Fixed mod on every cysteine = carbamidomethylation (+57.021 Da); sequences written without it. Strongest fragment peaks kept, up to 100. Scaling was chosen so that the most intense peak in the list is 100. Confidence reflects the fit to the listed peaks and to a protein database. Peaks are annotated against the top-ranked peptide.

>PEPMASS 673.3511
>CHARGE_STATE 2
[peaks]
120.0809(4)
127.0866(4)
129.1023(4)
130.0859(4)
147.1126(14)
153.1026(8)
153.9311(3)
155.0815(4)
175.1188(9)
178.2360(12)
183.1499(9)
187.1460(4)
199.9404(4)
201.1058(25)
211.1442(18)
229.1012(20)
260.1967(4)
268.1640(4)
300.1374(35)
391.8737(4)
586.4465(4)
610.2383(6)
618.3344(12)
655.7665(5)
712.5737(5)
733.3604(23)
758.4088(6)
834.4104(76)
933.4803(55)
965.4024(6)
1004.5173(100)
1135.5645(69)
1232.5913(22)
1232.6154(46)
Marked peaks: [(175.1188, "y1 +R"), (618.3344, "y5"), (733.3604, "y6 +N[Deamidated]"), (834.4104, "y7 +T"), (933.4803, "y8 +V"), (1004.5173, "y9 +A"), (1135.5645, "y10 +M"), (1232.6154, "y11 +P"), (211.1442, "b2 +IP"), (183.1499, "a2"), (201.1058, "internal PM-CO"), (229.1012, "internal PM"), (300.1374, "internal PMA")]
Peptide matches:
#1 IPMAVTN[Deamidated]AVSWR, firm, 99%
Intensity explained: 79%
Bond coverage: 8 of 11

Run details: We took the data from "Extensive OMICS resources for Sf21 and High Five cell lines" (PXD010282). Species in the dataset: Spodoptera frugiperda and Trichoplusia ni. Experimental condition: strain: High Five; material: cells; extract: tryptic peptides, high pH reversed-phase prefractionated; method: MaxQuant Andromeda peak list, HCD FTMS. Digest: trypsin. Note that fragments of known charge are reported as if singly charged.